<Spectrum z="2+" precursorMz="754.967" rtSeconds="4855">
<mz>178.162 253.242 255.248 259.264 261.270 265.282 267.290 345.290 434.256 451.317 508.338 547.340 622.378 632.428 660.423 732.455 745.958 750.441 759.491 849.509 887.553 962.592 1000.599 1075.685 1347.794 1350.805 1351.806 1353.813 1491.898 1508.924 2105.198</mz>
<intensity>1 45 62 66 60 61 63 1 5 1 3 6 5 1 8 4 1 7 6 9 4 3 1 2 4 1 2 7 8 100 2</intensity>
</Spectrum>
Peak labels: y1 (451.317); y2 (508.338); y3 (622.378); y4 (750.441); y5 (849.509); y6 (962.592); y7 (1075.685); b1 (434.256); b2 (547.340); b3 (660.423); b4 (759.491); b5 (887.553); a3 (632.428); precursor-H2O^2+ (745.958); precursor (1508.924)
Proposed peptide: [TMTpro]-EIIVQNGK[TMTpro]
Probability correct: 0.90
Calculated monoisotopic mass: 1507.9219 Da | Share of listed intensity explained: 29% | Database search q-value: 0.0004 | Termini: one end was not made by the enzyme | Order not fixed by the main ion series: none

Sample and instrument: Sample organism: Cricetulus griseus. The proteins underwent trypsin digestion. Instrument used: timsTOF Pro.